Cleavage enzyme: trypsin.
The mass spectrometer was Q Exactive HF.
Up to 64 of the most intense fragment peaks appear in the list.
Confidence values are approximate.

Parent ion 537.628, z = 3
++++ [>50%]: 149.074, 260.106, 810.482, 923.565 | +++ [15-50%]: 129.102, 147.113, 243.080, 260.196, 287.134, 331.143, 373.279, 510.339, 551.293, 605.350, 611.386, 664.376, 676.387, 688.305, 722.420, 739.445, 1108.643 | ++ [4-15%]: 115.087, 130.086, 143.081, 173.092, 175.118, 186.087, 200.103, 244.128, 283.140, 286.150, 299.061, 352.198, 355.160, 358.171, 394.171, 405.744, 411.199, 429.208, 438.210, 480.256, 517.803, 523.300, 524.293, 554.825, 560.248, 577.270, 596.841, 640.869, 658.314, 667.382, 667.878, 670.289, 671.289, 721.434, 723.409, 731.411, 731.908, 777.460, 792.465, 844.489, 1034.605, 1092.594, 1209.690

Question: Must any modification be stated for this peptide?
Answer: The answer is no.

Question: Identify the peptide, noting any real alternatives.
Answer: MQAATGQLAQTHLLK
Posterior probability: 99%

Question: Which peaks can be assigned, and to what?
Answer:
- 115.09: int. AA-CO
- 129.10: y1-H2O
- 130.09: y1-NH3
- 143.08: int. AA
- 147.11: y1
- 173.09: int. AT
- 186.09: int. GQ
- 200.10: int. QA
- 243.08: b2-NH3
- 244.13: int. AAT
- 260.11: b2
- 260.20: y2
- 287.13: int. TGQ
- 331.14: b3
- 352.20: int. THL
- 358.17: int. ATGQ
- 373.28: y3
- 405.74: y7++
- 438.21: int. AQTH
- 480.26: int. QTHL
- 510.34: y4
- 517.80: y9-NH3++
- 554.83: y10++
- 560.25: b6
- 596.84: y11-NH3++
- 605.35: y11++
- 611.39: y5
- 640.87: y12++
- 667.38: y13-H2O++
- 667.88: y13-NH3++
- 676.39: y13++
- 688.31: b7
- 721.43: y6-H2O
- 722.42: y6-NH3
- 731.41: y14-H2O++
- 731.91: y14-NH3++
- 739.45: y6
- 792.47: y7-H2O
- 810.48: y7
- 923.57: y8
- 1034.61: y9-NH3
- 1108.64: y10
- 1209.69: y11

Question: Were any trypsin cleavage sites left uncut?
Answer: No.

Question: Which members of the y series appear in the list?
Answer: y1, y2, y3, y4, y5, y6, y7, y8, y10, y11, y12 and y13.

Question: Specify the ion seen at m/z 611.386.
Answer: The peak at m/z 611.386 comes from y5, that is, the last 5 residues (THLLK), charge 1+.